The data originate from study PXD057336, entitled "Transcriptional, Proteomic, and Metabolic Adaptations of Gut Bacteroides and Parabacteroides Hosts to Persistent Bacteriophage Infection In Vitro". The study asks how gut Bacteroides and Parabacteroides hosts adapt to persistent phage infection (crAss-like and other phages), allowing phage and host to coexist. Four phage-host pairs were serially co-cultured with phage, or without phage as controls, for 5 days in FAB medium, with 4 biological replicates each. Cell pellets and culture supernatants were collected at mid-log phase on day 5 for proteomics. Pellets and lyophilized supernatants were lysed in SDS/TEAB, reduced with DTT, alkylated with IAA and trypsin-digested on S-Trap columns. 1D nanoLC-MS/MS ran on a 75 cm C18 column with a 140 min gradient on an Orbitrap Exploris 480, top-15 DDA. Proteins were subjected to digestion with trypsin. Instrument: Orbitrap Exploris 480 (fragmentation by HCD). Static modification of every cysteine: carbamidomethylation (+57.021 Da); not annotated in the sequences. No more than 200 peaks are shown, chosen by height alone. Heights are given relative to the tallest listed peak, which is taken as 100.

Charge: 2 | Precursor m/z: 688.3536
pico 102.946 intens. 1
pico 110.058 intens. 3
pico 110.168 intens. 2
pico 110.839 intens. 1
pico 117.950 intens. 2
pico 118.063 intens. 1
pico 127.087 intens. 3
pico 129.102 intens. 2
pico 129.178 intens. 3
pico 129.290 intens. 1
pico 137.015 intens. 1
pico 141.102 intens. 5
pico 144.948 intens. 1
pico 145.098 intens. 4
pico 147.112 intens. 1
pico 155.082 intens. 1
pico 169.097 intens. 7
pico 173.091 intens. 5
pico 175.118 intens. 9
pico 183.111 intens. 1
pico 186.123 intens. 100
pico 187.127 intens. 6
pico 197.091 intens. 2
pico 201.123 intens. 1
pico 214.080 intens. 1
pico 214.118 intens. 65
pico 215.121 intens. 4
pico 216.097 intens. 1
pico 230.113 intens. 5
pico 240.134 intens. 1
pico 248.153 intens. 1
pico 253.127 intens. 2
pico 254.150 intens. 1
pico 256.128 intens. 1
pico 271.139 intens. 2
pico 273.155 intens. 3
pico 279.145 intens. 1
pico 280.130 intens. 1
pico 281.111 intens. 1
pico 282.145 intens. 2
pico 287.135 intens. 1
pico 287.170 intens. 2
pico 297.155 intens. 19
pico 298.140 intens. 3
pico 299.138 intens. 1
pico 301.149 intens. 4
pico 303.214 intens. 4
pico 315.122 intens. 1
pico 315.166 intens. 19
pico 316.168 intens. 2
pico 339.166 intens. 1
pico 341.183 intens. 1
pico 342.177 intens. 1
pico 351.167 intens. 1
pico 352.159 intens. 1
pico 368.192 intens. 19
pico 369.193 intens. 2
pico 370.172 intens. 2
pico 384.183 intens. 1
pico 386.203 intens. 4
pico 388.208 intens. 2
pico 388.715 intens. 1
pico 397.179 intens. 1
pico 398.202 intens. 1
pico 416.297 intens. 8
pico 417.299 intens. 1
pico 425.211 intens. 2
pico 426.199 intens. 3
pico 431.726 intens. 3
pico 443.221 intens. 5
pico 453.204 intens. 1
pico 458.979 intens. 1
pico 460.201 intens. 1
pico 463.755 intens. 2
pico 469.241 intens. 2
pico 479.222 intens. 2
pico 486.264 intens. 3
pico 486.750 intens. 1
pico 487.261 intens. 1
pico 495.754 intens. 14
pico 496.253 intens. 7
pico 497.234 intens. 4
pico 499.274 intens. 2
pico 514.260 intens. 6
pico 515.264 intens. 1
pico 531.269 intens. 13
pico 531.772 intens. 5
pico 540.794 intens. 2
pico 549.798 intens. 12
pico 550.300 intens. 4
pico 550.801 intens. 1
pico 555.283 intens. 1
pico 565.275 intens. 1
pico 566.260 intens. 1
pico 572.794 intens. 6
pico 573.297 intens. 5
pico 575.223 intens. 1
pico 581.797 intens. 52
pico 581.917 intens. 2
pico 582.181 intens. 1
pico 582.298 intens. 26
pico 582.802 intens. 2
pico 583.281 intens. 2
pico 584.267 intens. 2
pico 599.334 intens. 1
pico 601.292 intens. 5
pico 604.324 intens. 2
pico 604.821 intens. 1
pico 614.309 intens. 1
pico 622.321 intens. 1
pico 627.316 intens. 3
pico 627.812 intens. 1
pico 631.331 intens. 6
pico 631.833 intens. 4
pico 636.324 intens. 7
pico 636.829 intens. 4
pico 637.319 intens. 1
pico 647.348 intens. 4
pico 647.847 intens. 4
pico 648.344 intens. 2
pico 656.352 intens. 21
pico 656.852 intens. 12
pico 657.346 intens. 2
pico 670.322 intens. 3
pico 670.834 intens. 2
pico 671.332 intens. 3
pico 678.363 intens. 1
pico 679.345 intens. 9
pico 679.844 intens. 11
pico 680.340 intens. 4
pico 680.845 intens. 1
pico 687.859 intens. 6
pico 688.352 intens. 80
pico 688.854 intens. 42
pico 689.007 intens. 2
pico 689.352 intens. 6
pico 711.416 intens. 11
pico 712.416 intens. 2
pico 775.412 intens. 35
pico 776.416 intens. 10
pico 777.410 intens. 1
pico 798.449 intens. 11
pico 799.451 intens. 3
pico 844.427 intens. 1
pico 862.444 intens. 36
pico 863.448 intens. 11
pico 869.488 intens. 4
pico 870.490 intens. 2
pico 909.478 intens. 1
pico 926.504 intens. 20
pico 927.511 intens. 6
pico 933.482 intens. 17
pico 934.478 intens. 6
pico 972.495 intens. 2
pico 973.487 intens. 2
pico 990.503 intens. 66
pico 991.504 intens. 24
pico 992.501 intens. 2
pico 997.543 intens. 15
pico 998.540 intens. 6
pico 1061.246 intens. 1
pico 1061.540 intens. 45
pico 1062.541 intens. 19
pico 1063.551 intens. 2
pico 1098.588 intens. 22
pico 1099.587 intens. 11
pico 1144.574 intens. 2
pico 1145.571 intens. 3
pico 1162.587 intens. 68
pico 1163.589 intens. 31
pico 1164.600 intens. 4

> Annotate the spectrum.
145.098 internal TA-CO; 155.082 internal TA-H2O; 173.091 internal TA; 175.118 y1; 183.111 internal VT-H2O; 186.123 a2; 187.127 a2 isotope; 197.091 b2-NH3; 201.123 internal VT; 214.118 b2; 215.121 b2 isotope; 216.097 internal GAS; 230.113 internal TAG; 256.128 internal ASP; 287.135 internal AGAS; 287.170 a3; 297.155 b3-H2O; 298.140 b3-NH3; 301.149 internal TAGA; 303.214 y2; 315.166 b3; 316.168 b3 isotope; 368.192 b4-H2O; 369.193 b4-H2O isotope; 386.203 b4; 388.208 y6 2+; 416.297 y3; 417.299 y3 isotope; 425.211 b5-H2O; 426.199 b5-NH3; 431.726 y7 2+; 443.221 b5; 463.755 y9-CH4SO 2+; 486.264 a6; 486.750 y9-H2O 2+; 495.754 y9 2+; 496.253 y9 2+ isotope; 497.234 b6-NH3; 499.274 y10-CH4SO 2+; 514.260 b6; 515.264 b6 isotope; 531.269 y10 2+; 531.772 y10 2+ isotope; 549.798 y11-CH4SO 2+; 550.300 y11-CH4SO 2+ isotope; 550.801 y11-CH4SO 2+ 2nd isotope; 572.794 y11-H2O 2+; 573.297 a7; 581.797 y11 2+; 582.298 y11 2+ isotope; 582.802 y11 2+ 2nd isotope; 583.281 b7-H2O; 584.267 b7-NH3; 599.334 y12-CH4SO 2+; 601.292 b7; 622.321 y12-H2O 2+; 631.331 y12 2+; 631.833 y12 2+ isotope; 656.352 precursor-CH4SO 2+; 656.852 precursor-CH4SO 2+ isotope; 678.363 y5; 679.345 precursor-H2O 2+; 679.844 precursor-NH3 2+; 680.340 precursor-NH3 2+ isotope; 680.845 precursor-NH3 2+ 2nd isotope; 688.352 precursor 2+; 688.854 precursor 2+ isotope; 689.352 precursor 2+ 2nd isotope; 711.416 y6-CH4SO; 712.416 y6-CH4SO isotope; 775.412 y6; 776.416 y6 isotope; 798.449 y7-CH4SO; 799.451 y7-CH4SO isotope; 844.427 y7-H2O; 862.444 y7; 863.448 y7 isotope; 869.488 y8-CH4SO; 870.490 y8-CH4SO isotope; 926.504 y9-CH4SO; 927.511 y9-CH4SO isotope; 933.482 y8; 934.478 y8 isotope; 972.495 y9-H2O; 990.503 y9; 991.504 y9 isotope; 992.501 y9 2nd isotope; 997.543 y10-CH4SO; 998.540 y10-CH4SO isotope; 1061.540 y10; 1062.541 y10 isotope; 1063.551 y10 2nd isotope; 1098.588 y11-CH4SO; 1099.587 y11-CH4SO isotope; 1144.574 y11-H2O; 1145.571 y11-NH3; 1162.587 y11; 1163.589 y11 isotope; 1164.600 y11 2nd isotope

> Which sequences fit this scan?
NVTAGASPM[+15.9949]DIKR
Est. probability: 99%
Runners-up: none close

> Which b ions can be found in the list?
b2, b3, b4, b5, b6 and b7.